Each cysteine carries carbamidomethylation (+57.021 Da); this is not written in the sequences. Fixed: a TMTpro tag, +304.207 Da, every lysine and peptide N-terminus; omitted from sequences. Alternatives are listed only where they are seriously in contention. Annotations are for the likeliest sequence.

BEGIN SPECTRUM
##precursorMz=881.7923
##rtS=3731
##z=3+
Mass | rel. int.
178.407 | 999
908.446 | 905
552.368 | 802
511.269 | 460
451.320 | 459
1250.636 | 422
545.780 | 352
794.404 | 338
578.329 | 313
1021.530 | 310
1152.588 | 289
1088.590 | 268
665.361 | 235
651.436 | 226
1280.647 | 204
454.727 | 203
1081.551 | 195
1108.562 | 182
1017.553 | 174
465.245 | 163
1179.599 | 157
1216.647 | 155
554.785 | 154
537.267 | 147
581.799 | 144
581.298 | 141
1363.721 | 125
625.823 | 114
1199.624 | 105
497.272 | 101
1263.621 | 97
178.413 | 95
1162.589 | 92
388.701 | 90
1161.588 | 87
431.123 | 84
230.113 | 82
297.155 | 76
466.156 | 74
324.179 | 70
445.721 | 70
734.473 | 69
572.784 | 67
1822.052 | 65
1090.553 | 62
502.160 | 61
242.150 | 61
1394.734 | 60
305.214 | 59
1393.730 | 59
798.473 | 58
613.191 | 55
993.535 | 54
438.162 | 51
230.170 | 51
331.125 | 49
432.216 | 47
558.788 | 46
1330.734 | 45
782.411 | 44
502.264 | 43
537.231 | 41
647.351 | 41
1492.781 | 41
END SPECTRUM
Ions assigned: y1 +K = 451.32, y2 +T = 552.37, y3 +V = 651.44, y4 +M[+15.9949] = 798.47, y7 +N[-17.0265]GE = 1081.55, y8 +A = 1152.59, y9 +Q = 1280.65, y10 +I = 1393.73, b1 +C = 465.25, b2 +L = 578.33, b3 +S = 665.36, b4 +E = 794.40, b5 +N = 908.45, b6 +I = 1021.53, b7 +S = 1108.56, b8 +A = 1179.60, b9 +A = 1250.64, b10 +I = 1363.72, y4-CH4SO = 734.47, y7-CH4SO = 1017.55, y8-CH4SO = 1088.59, y9-CH4SO = 1216.65, y9-NH3 = 1263.62, b3-H2O = 647.35, b7-H2O = 1090.55, b8-H2O = 1161.59, a6 = 993.54, internal-SAA = 230.11, internal-IQ = 242.15, internal-SEN = 331.13, internal-N[-17.0265]GEM[+15.9949] = 431.12, tag ion = 305.21, b8-H2O isotope = 1162.59, y10 isotope = 1394.73
Sequence: CLSENISAAIQAN[-17.0265]GEM[+15.9949]VTK [70%]; else none of these [30%]
Neutral mass: 2642.355 Da

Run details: Material from Homo sapiens was analysed. Experimental condition: strain: HCT116; material: cell lysate; extract: soluble fraction after 48-58 °C heat gradient; multiplexed treatments: water control, O-acetyl-ADP-ribose, ADP-ribose, nicotinamide, NAD, AMP (1 mM each). Enzyme used for proteolysis: trypsin. Instrument: Orbitrap Fusion Lumos, HCD.